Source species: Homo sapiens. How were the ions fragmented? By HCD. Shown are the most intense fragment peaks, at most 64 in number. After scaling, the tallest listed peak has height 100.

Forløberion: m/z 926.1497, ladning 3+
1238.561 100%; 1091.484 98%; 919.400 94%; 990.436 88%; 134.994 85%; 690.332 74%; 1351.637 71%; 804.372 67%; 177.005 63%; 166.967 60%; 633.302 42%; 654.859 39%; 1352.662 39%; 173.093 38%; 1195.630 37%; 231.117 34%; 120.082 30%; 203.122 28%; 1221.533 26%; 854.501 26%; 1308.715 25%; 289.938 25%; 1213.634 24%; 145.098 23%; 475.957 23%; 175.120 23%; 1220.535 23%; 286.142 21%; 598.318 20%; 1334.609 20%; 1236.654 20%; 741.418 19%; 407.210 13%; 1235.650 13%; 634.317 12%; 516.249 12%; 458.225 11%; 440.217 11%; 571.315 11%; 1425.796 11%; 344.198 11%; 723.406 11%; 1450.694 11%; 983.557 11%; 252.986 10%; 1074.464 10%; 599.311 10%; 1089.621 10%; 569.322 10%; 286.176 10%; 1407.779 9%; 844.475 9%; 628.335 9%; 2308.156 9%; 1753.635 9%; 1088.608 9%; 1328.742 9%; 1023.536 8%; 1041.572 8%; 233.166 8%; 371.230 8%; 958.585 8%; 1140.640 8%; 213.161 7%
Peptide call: TAIGDLGLLEETLVIFTADNGPETMR (confidence 0.99)
Calculated mass: 2775.4001 Da | Error: +9.8 ppm | Intensity explained: 64% | From protein: Arylsulfatase A (ARSA, P15289) | Taxon: Homo sapiens | Observed mass: 2775.427 Da
Fragment matches: y11 1238.561, y10 1091.484, y8 919.400, y9 990.436, y6 690.332, y12 1351.637, y7 804.372, y5 633.302, b2 173.093, b12-H2O 1195.630, immonium F 120.082, y11-NH3 1221.533, b9 854.501, b13-H2O 1308.715, b12 1213.634, a2 145.098, y1 175.120, y11-H2O 1220.535, internal IGD 286.142, y12-NH3 1334.609, b8 741.418, y3 407.210, b5 458.225, b5-H2O 440.217, b6 571.315, b14 1425.796, b8-H2O 723.406, y13 1450.694, b10 983.557, y10-NH3 1074.464, b3 286.176, b14-H2O 1407.779, b7 628.335, internal LV 213.161